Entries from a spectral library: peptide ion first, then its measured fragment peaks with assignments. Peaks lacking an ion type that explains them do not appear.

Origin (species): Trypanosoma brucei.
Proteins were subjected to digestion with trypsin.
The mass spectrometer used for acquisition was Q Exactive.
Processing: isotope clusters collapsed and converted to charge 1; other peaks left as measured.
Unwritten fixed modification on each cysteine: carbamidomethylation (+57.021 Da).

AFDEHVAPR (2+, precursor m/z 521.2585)
```
102.0554 <198> Imm-E
110.0718 <999> Imm-H
120.0813 <885> Imm-F
143.1181 <490> internal VA-CO
171.1131 <254> internal VA
175.1195 <766> y1
191.1180 <561> a2
272.1721 <268> y2
343.2094 <461> y3
442.2775 <616> y4
579.3369 <687> y5
690.3654 <159> y6-H2O
708.3787 <261> y6
970.4734 <262> y8
```
Estimated confidence: confident

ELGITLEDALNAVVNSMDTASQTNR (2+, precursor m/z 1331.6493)
```
175.1193 <252> y1
215.1392 <177> a2
225.1236 <119> b2-H2O
289.1621 <113> y2
299.1720 <234> internal ALN
300.1549 <272> b3
385.2448 <145> internal LGIT
390.2100 <205> y3
395.2289 <162> b4-H2O
459.2100 <141> internal TLED
496.2775 <481> b5-H2O
514.2881 <197> b5
518.2697 <178> y4
605.3008 <483> y5
609.3622 <148> b6-H2O
676.3362 <250> y6
777.3854 <507> y7
892.4113 <325> y8
924.4705 <351> b9-H2O
942.4794 <188> b9
1023.4530 <177> y9
1110.4840 <393> y10
1222.6313 <195> b12-H2O
1224.5309 <933> y11
1323.5973 <999> y12
1422.6624 <450> y13
1493.7009 <286> y14
1607.7454 <433> y15
1720.8301 <161> y16
```
Estimated confidence: confident

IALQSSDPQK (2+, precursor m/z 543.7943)
```
101.0715 <105> Imm-Q
129.1026 <354> y1-H2O
130.0865 <98> y1-NH3
147.1130 <146> y1
157.1338 <425> a2
185.1288 <642> b2
226.1187 <230> internal PQ
242.1501 <190> internal LQ
298.2120 <59> b3
372.2246 <999> y3
574.2849 <125> y5
661.3157 <771> y6
771.3644 <147> y7-H2O
772.3484 <352> y7-NH3
789.3760 <281> y7
902.4589 <430> y8
973.4979 <303> y9
```
Estimated confidence: confident

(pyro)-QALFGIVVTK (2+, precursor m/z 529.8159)
```
120.0812 <999> Imm-F
129.1026 <159> y1-H2O
130.0867 <207> y1-NH3
143.1183 <36> internal GI-CO
147.1129 <176> y1
171.1129 <35> internal GI
173.1288 <31> internal VT-CO
201.1240 <53> internal VT
213.1605 <33> internal IV
248.1607 <161> y2
270.1815 <151> internal GIV
296.1602 <21> b3
347.2285 <106> y3
369.2464 <25> internal GIVV
443.2289 <38> b4
446.2974 <146> y4
500.2497 <51> b5
613.3339 <38> b6
616.4026 <465> y6
763.4700 <134> y7
```
Estimated confidence: confident